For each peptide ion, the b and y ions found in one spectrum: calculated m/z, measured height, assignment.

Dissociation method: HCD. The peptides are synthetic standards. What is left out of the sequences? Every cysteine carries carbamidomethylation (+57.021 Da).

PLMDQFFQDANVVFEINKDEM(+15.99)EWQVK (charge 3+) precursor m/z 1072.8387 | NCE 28
MZ=147.113|INT=0.13 "y1"
MZ=211.144|INT=1.00 "b2"
MZ=246.181|INT=0.21 "y2"
MZ=342.185|INT=0.28 "b3"
MZ=374.240|INT=0.15 "y3"
MZ=457.212|INT=0.78 "b4"
MZ=560.319|INT=0.22 "y4"
MZ=585.270|INT=0.35 "b5"
MZ=604.784|INT=0.04 "y9^2"
MZ=661.806|INT=0.15 "y10^2"
MZ=689.362|INT=0.06 "y5"
MZ=718.348|INT=0.07 "y11^2"
MZ=732.339|INT=0.49 "b6"
MZ=782.869|INT=0.07 "y12^2"
MZ=836.397|INT=0.06 "y6"
MZ=856.403|INT=0.16 "y13^2"
MZ=879.407|INT=0.20 "b7"
MZ=905.938|INT=0.14 "y14^2"
MZ=955.472|INT=0.07 "y15^2"
MZ=965.440|INT=0.10 "y7"
MZ=1007.466|INT=0.11 "b8"
MZ=1012.493|INT=0.08 "y16^2"
MZ=1048.012|INT=0.19 "y17^2"
MZ=1080.467|INT=0.17 "y8"
MZ=1105.525|INT=0.32 "y18^2"
MZ=1122.492|INT=0.21 "b9"
MZ=1169.555|INT=0.46 "y19^2"
MZ=1193.530|INT=0.08 "b10"
MZ=1208.562|INT=0.11 "y9"
MZ=1243.089|INT=0.68 "y20^2"
MZ=1307.573|INT=0.20 "b11"
MZ=1316.623|INT=0.48 "y21^2"
MZ=1322.604|INT=0.21 "y10"
MZ=1329.099|INT=0.11 "b22^2"
MZ=1380.652|INT=0.21 "y22^2"
MZ=1406.641|INT=0.31 "b12"
MZ=1435.689|INT=0.10 "y11"
MZ=1438.166|INT=0.23 "y23^2"
MZ=1503.686|INT=0.29 "y24^2"
MZ=1505.709|INT=0.09 "b13"
MZ=1560.228|INT=0.09 "y25^2"
MZ=1564.731|INT=0.10 "y12"
MZ=1711.800|INT=0.11 "y13"
MZ=1810.868|INT=0.05 "y14"

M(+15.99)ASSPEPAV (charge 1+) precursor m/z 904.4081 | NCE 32
MZ=189.123|INT=0.04 "y2"
MZ=219.080|INT=0.27 "b2"
MZ=286.176|INT=1.00 "y3"
MZ=306.112|INT=0.06 "b3"
MZ=393.144|INT=0.14 "b4"
MZ=415.219|INT=0.03 "y4"
MZ=490.197|INT=0.02 "b5"
MZ=512.271|INT=0.34 "y5"
MZ=599.304|INT=0.07 "y6"
MZ=619.239|INT=0.17 "b6"
MZ=686.336|INT=0.02 "y7"
MZ=787.329|INT=0.03 "b8"

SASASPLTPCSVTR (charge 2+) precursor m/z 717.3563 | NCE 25
MZ=159.076|INT=0.07 "b2"
MZ=175.119|INT=0.02 "y1"
MZ=246.108|INT=0.11 "b3"
MZ=276.167|INT=0.02 "y2"
MZ=317.146|INT=0.06 "b4"
MZ=375.235|INT=0.01 "y3"
MZ=404.178|INT=0.20 "b5"
MZ=410.703|INT=0.01 "y7^2"
MZ=462.267|INT=0.01 "y4"
MZ=501.230|INT=0.01 "b6"
MZ=515.771|INT=0.38 "y9^2"
MZ=559.287|INT=0.16 "y10^2"
MZ=594.806|INT=0.01 "y11^2"
MZ=614.314|INT=0.03 "b7"
MZ=622.298|INT=0.01 "y5"
MZ=638.322|INT=0.02 "y12^2"
MZ=673.840|INT=0.01 "y13^2"
MZ=715.362|INT=0.07 "b8"
MZ=719.350|INT=0.49 "y6"
MZ=820.398|INT=0.18 "y7"
MZ=933.482|INT=0.06 "y8"
MZ=1030.535|INT=1.00 "y9"
MZ=1117.567|INT=0.24 "y10"
MZ=1188.604|INT=0.03 "y11"
MZ=1275.636|INT=0.02 "y12"

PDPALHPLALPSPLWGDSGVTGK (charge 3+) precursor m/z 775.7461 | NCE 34
MZ=147.113|INT=0.09 "y1"
MZ=204.134|INT=0.23 "y2"
MZ=213.087|INT=0.81 "b2"
MZ=305.182|INT=0.55 "y3"
MZ=310.140|INT=0.05 "b3"
MZ=316.164|INT=0.08 "b6^2"
MZ=364.690|INT=0.05 "b7^2"
MZ=381.177|INT=0.15 "b4"
MZ=404.250|INT=0.08 "y4"
MZ=421.232|INT=0.19 "b8^2"
MZ=453.719|INT=0.06 "y9^2"
MZ=456.751|INT=0.59 "b9^2"
MZ=461.272|INT=0.14 "y5"
MZ=494.261|INT=0.19 "b5"
MZ=510.261|INT=0.02 "y10^2"
MZ=513.293|INT=0.21 "b10^2"
MZ=548.304|INT=0.49 "y6"
MZ=558.788|INT=0.59 "y11^2"
MZ=561.819|INT=0.08 "b11^2"
MZ=605.335|INT=0.07 "b12^2"
MZ=631.320|INT=0.65 "b6"
MZ=650.830|INT=0.12 "y13^2"
MZ=653.861|INT=0.06 "b13^2"
MZ=663.331|INT=0.20 "y7"
MZ=707.372|INT=0.03 "y14^2"
MZ=720.352|INT=0.97 "y8"
MZ=728.373|INT=0.06 "b7"
MZ=841.457|INT=0.07 "b8"
MZ=847.959|INT=0.01 "y17^2"
MZ=906.432|INT=1.00 "y9"
MZ=912.494|INT=0.33 "b9"
MZ=916.489|INT=0.02 "y18^2"
MZ=1019.516|INT=0.22 "y10"
MZ=1025.578|INT=0.57 "b10"
MZ=1057.076|INT=0.08 "y21^2"
MZ=1114.589|INT=0.02 "y22^2"
MZ=1116.568|INT=0.42 "y11"
MZ=1122.631|INT=0.02 "b11"
MZ=1203.600|INT=0.13 "y12"
MZ=1209.663|INT=0.15 "b12"
MZ=1300.653|INT=0.30 "y13"
MZ=1413.737|INT=0.03 "y14"
MZ=1419.799|INT=0.07 "b14"
MZ=1484.774|INT=0.02 "y15"
MZ=1694.911|INT=0.04 "y17"

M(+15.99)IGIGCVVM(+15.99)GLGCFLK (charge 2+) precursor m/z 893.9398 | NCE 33
MZ=147.113|INT=0.24 "y1"
MZ=260.197|INT=0.18 "y2"
MZ=261.127|INT=1.00 "b2"
MZ=318.148|INT=0.95 "b3"
MZ=407.265|INT=0.15 "y3"
MZ=567.296|INT=0.18 "y4"
MZ=624.317|INT=0.45 "y5"
MZ=737.401|INT=0.14 "y6"
MZ=794.423|INT=0.46 "y7"
MZ=941.458|INT=0.26 "y8"
MZ=1040.527|INT=0.30 "y9"
MZ=1139.595|INT=0.15 "y10"
MZ=1356.647|INT=0.28 "y12"
MZ=1526.753|INT=0.19 "y14"

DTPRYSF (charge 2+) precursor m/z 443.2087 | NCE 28
MZ=166.086|INT=0.15 "y1"
MZ=217.082|INT=0.16 "b2"
MZ=235.622|INT=0.01 "b4^2"
MZ=253.118|INT=0.05 "y2"
MZ=335.171|INT=0.29 "y5^2"
MZ=360.669|INT=0.01 "b6^2"
MZ=385.695|INT=0.01 "y6^2"
MZ=416.182|INT=0.01 "y3"
MZ=470.236|INT=0.02 "b4"
MZ=572.283|INT=0.04 "y4"
MZ=633.299|INT=0.01 "b5"
MZ=669.336|INT=1.00 "y5"
MZ=720.331|INT=0.04 "b6"

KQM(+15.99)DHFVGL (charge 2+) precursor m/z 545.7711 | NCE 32
MZ=132.102|INT=0.14 "y1"
MZ=189.123|INT=0.21 "y2"
MZ=288.192|INT=0.10 "y3"
MZ=328.645|INT=0.74 "b5^2"
MZ=402.179|INT=0.79 "b6^2"
MZ=451.713|INT=0.19 "b7^2"
MZ=480.224|INT=0.10 "b8^2"
MZ=519.223|INT=0.05 "b4"
MZ=656.282|INT=1.00 "b5"
MZ=687.346|INT=0.03 "y6"
MZ=803.350|INT=0.31 "b6"
MZ=834.381|INT=0.04 "y7"
MZ=902.419|INT=0.04 "b7"
MZ=959.440|INT=0.03 "b8"
MZ=962.440|INT=0.05 "y8"

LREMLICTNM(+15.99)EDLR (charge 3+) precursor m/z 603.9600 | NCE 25
MZ=175.119|INT=0.07 "y1"
MZ=265.641|INT=0.01 "b4^2"
MZ=270.192|INT=0.02 "b2"
MZ=288.203|INT=0.32 "y2"
MZ=322.183|INT=0.06 "b5^2"
MZ=340.158|INT=0.05 "y5^2"
MZ=378.725|INT=0.08 "b6^2"
MZ=397.179|INT=0.08 "y6^2"
MZ=399.235|INT=0.02 "b3"
MZ=403.230|INT=0.08 "y3"
MZ=447.703|INT=0.09 "y7^2"
MZ=458.741|INT=0.05 "b7^2"
MZ=509.265|INT=0.01 "b8^2"
MZ=527.718|INT=0.22 "y8^2"
MZ=530.276|INT=0.14 "b4"
MZ=532.273|INT=0.20 "y4"
MZ=566.286|INT=0.01 "b9^2"
MZ=584.260|INT=0.05 "y9^2"
MZ=639.804|INT=0.06 "b10^2"
MZ=640.802|INT=0.02 "y10^2"
MZ=643.360|INT=1.00 "b5"
MZ=679.308|INT=0.22 "y5"
MZ=704.325|INT=0.01 "b11^2"
MZ=756.444|INT=0.77 "b6"
MZ=761.839|INT=0.01 "b12^2"
MZ=793.351|INT=0.28 "y6"
MZ=848.894|INT=0.01 "y13^2"
MZ=894.399|INT=0.34 "y7"
MZ=916.474|INT=0.12 "b7"
MZ=1017.522|INT=0.04 "b8"
MZ=1054.429|INT=0.23 "y8"
MZ=1131.565|INT=0.02 "b9"
MZ=1167.513|INT=0.02 "y9"

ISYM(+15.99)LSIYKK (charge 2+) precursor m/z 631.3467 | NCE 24
MZ=147.113|INT=0.18 "y1"
MZ=201.123|INT=0.18 "b2"
MZ=275.208|INT=0.12 "y2"
MZ=364.187|INT=0.04 "b3"
MZ=438.271|INT=0.16 "y3"
MZ=449.757|INT=0.05 "y7^2"
MZ=511.222|INT=0.16 "b4"
MZ=531.289|INT=0.96 "y8^2"
MZ=551.355|INT=0.08 "y4"
MZ=574.805|INT=1.00 "y9^2"
MZ=624.306|INT=0.10 "b5"
MZ=638.387|INT=0.27 "y5"
MZ=711.338|INT=0.02 "b6"
MZ=751.471|INT=0.24 "y6"
MZ=824.422|INT=0.04 "b7"
MZ=898.507|INT=0.22 "y7"
MZ=987.486|INT=0.04 "b8"
MZ=1061.570|INT=0.32 "y8"
MZ=1115.581|INT=0.04 "b9"
MZ=1148.602|INT=0.23 "y9"

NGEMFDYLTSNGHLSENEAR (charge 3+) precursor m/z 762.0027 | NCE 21
MZ=172.072|INT=0.25 "b2"
MZ=175.119|INT=0.01 "y1"
MZ=246.156|INT=0.03 "y2"
MZ=301.114|INT=0.54 "b3"
MZ=432.155|INT=0.17 "b4"
MZ=489.242|INT=0.01 "y4"
MZ=506.744|INT=0.02 "y9^2"
MZ=563.765|INT=0.03 "y10^2"
MZ=579.223|INT=0.05 "b5"
MZ=607.281|INT=0.10 "y11^2"
MZ=618.284|INT=0.02 "y5"
MZ=657.805|INT=0.24 "y12^2"
MZ=694.250|INT=0.03 "b6"
MZ=705.316|INT=0.07 "y6"
MZ=714.347|INT=0.27 "y13^2"
MZ=795.879|INT=0.32 "y14^2"
MZ=818.400|INT=0.02 "y7"
MZ=853.392|INT=0.66 "y15^2"
MZ=857.313|INT=0.01 "b7"
MZ=926.927|INT=1.00 "y16^2"
MZ=970.398|INT=0.01 "b8"
MZ=992.447|INT=0.99 "y17^2"
MZ=1012.481|INT=0.01 "y9"
MZ=1056.968|INT=0.16 "y18^2"
MZ=1085.479|INT=0.07 "y19^2"
MZ=1213.556|INT=0.01 "y11"
MZ=1314.603|INT=0.01 "y12"

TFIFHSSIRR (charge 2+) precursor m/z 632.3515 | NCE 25
MZ=175.119|INT=1.00 "y1"
MZ=249.123|INT=0.30 "b2"
MZ=362.207|INT=0.21 "b3"
MZ=378.217|INT=0.20 "y6^2"
MZ=451.751|INT=0.46 "y7^2"
MZ=508.293|INT=0.39 "y8^2"
MZ=755.427|INT=0.15 "y6"
MZ=1089.584|INT=0.72 "b9"

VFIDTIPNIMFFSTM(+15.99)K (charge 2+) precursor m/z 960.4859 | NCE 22
MZ=147.113|INT=0.01 "y1"
MZ=247.144|INT=0.22 "b2"
MZ=294.148|INT=0.01 "y2"
MZ=360.228|INT=0.07 "b3"
MZ=395.196|INT=0.01 "y3"
MZ=475.255|INT=0.09 "b4"
MZ=482.228|INT=0.09 "y4"
MZ=576.303|INT=0.28 "b5"
MZ=629.296|INT=0.06 "y5"
MZ=689.387|INT=0.39 "b6"
MZ=776.365|INT=0.05 "y6"
MZ=837.417|INT=0.02 "y14^2"
MZ=907.405|INT=0.08 "y7"
MZ=1231.585|INT=1.00 "y10"
MZ=1344.669|INT=0.05 "y11"
MZ=1560.744|INT=0.03 "y13"

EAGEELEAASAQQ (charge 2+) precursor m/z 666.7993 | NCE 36
MZ=147.076|INT=1.00 "y1"
MZ=201.087|INT=0.24 "b2"
MZ=258.108|INT=0.97 "b3"
MZ=275.135|INT=0.20 "y2"
MZ=346.172|INT=0.04 "y3"
MZ=387.151|INT=0.25 "b4"
MZ=433.204|INT=0.04 "y4"
MZ=504.241|INT=0.02 "y5"
MZ=516.194|INT=0.10 "b5"
MZ=629.278|INT=0.14 "b6"
MZ=758.320|INT=0.11 "b7"
MZ=829.357|INT=0.08 "b8"
MZ=900.395|INT=0.04 "b9"

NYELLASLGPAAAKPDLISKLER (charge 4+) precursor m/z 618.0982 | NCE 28
MZ=175.119|INT=0.06 "y1"
MZ=249.157|INT=0.02 "y6^3"
MZ=278.114|INT=0.59 "b2"
MZ=407.156|INT=0.49 "b3"
MZ=417.246|INT=0.06 "y3"
MZ=429.774|INT=0.07 "y7^2"
MZ=503.631|INT=0.38 "y14^3"
MZ=520.240|INT=0.20 "b4"
MZ=522.638|INT=0.45 "y15^3"
MZ=535.814|INT=0.09 "y9^2"
MZ=560.333|INT=0.22 "y16^3"
MZ=589.344|INT=0.40 "y17^3"
MZ=599.861|INT=0.09 "y10^2"
MZ=613.023|INT=0.73 "y18^3"
MZ=632.373|INT=0.10 "y5"
MZ=633.324|INT=0.08 "b5"
MZ=635.380|INT=0.10 "y11^2"
MZ=650.718|INT=0.45 "y19^3"
MZ=670.898|INT=0.12 "y12^2"
MZ=688.412|INT=0.28 "y20^3"
MZ=704.361|INT=0.05 "b6"
MZ=706.417|INT=0.08 "y13^2"
MZ=731.426|INT=0.11 "y21^3"
MZ=754.943|INT=0.70 "y14^2"
MZ=783.454|INT=1.00 "y15^2"
MZ=839.996|INT=0.22 "y16^2"
MZ=883.512|INT=0.49 "y17^2"
MZ=919.031|INT=0.46 "y18^2"
MZ=975.573|INT=0.16 "y19^2"
MZ=1070.620|INT=0.12 "y9"